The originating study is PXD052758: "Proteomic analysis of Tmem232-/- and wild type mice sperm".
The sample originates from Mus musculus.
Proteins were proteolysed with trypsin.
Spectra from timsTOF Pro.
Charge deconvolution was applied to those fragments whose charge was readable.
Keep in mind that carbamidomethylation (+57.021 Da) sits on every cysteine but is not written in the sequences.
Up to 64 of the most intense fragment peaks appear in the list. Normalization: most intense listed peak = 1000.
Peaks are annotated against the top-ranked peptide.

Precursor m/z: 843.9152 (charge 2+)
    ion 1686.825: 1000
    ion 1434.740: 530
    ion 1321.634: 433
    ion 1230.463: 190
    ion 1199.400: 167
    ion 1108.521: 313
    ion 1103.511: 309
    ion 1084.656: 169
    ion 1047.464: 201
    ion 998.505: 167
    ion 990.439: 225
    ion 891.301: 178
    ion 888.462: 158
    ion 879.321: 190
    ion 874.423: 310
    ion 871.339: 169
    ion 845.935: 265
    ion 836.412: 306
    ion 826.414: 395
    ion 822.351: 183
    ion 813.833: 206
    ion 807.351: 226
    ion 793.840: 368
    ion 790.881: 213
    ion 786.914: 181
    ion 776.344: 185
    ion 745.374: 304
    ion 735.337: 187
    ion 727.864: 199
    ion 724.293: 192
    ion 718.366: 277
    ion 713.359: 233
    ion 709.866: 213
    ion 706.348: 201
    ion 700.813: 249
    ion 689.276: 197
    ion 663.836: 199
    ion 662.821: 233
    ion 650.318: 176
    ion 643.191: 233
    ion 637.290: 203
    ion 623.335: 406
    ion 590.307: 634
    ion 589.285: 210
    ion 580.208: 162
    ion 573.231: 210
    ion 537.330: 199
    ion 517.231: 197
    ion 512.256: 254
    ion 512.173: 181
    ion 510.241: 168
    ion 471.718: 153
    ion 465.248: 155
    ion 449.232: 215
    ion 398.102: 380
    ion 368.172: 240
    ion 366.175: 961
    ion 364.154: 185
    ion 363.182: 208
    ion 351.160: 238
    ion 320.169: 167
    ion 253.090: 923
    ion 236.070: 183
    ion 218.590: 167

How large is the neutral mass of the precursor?
1685.816 Da = 2 × (m/z − 1.00728).

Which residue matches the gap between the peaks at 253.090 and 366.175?
The gap equals 113.085 and corresponds to leucine or isoleucine (L/I), which has a residue mass of 113.084.

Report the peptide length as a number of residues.
Number of residues: 14.

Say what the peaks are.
{"253.09": "b2", "363.18": "y3", "366.18": "b3", "465.25": "b4", "510.24": "y4", "512.26": "internal NHLF", "589.29": "b10(2+)", "623.34": "y5", "650.32": "b6", "662.82": "b11(2+)", "874.42": "y7", "1047.46": "b9-NH3", "1108.52": "y9", "1321.63": "y11", "1434.74": "y12"}

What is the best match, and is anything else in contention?
1) DHLVNAYNHLFESK - 99%

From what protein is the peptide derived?
Peptidyl-prolyl cis-trans isomerase FKBP3 (Fkbp3, Q62446), residues 57 to 70.

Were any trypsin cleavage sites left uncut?
Missed sites: 0.

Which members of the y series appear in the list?
y3, y4, y5, y7, y9, y11 and y12.

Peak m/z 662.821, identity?
m/z: 662.821 | Ion: b11(2+) | Description: the first 11 residues (DHLVNAYNHLF), charge 2+